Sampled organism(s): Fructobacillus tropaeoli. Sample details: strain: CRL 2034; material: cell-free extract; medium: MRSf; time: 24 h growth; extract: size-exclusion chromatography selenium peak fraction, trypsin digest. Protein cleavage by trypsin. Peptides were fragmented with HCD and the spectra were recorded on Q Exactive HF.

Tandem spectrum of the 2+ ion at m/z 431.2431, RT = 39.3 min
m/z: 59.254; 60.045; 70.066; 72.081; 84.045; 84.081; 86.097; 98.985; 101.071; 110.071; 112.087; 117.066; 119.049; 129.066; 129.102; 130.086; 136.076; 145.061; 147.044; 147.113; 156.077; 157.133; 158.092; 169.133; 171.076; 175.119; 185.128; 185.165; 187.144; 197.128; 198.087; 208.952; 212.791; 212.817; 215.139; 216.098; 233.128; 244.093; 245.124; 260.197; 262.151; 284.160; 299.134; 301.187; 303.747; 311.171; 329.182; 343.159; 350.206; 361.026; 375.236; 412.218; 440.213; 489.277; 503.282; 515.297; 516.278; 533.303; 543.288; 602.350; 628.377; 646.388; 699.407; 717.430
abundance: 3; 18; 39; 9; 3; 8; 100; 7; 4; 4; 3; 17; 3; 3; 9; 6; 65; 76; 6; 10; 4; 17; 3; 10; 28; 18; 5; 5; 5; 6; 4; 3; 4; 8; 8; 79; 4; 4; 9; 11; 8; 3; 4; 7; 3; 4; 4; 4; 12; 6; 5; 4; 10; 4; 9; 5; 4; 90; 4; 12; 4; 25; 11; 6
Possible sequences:
1) SGALTGLSR - 99%
Modifications: none; Chemical formula: C35H64N12O13; Monoisotopic mass: 860.4716 Da; Mass error: +0.1 ppm; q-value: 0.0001; Protein's organism: Fructobacillus tropaeoli; Measured neutral mass: 860.472 Da
Ion assignments:
  60.045 a1
  86.097 imm(L/I)
  101.071 internal GA-CO
  112.087 imm(R-NH3)
  117.066 a2
  129.066 internal GA
  145.061 b2
  157.133 internal AL-CO
  158.092 y1-NH3
  175.119 y1
  185.128 internal AL
  187.144 internal LT-CO
  197.128 internal LT-H2O
  198.087 b3-H2O
  215.139 internal LT
  216.098 b3
  245.124 y2-NH3
  262.151 y2
  301.187 a4
  311.171 b4-H2O
  329.182 b4
  375.236 y3
  412.218 b5-H2O
  515.297 y5-H2O
  516.278 y5-NH3
  533.303 y5
  628.377 y6-H2O
  646.388 y6
  717.430 y7